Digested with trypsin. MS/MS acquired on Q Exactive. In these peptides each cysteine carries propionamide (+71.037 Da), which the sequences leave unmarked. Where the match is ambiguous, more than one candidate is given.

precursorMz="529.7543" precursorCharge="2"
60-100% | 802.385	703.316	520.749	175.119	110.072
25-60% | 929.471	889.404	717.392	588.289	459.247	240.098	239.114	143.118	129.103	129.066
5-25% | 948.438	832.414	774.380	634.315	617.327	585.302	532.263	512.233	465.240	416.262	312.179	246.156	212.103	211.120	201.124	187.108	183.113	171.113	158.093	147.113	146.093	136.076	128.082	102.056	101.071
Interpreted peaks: 175.12 y1 +R | 312.18 y2 +H | 459.25 y3 +F | 588.29 y4 +E | 703.32 y5 +D | 802.39 y6 +V | 158.09 y1-NH3 | 239.11 b2-H2O | 240.10 b2-NH3 | 101.07 a1 | 520.75 precursor-H2O²⁺ | 102.06 E immonium | 110.07 H immonium
First choice: QQVDEFHR
ID confidence: firm
Calculated mass: 1057.4941 Da
Explained intensity: 53%
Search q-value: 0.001
Residues whose order the peaks leave open: none